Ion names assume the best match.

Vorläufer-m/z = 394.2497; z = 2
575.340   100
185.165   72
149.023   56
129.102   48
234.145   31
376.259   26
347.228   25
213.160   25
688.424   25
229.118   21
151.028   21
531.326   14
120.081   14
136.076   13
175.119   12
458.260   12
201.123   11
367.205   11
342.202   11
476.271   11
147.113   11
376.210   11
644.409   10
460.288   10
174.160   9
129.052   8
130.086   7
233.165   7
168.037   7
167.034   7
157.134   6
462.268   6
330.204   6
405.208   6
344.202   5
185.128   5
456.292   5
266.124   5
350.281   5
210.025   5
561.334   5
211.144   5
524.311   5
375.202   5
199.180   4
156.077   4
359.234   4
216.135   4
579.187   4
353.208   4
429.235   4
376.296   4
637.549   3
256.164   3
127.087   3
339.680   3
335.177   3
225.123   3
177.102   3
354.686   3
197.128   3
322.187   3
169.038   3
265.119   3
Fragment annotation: y1 (147.113), y2 (234.145), y3 (347.228), y4 (476.271), y5 (575.340), y6 (688.424), b2 (213.160), y1-18 (129.102), y1-17 (130.086), y2-18 (216.135), y3-17 (330.204), y4-18 (458.260), a2 (185.165), LS internal (201.123), VE internal (229.118), IVE internal (342.202), VELS internal (429.235)
Potential peptides: {"VIVELSK": "50%", "VIVEISK": "50%"}
Leucine and isoleucine cannot be told apart here.
Observed mass: 786.485 Da

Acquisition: The digesting enzyme was trypsin. The instrument in this experiment was Q Exactive HF.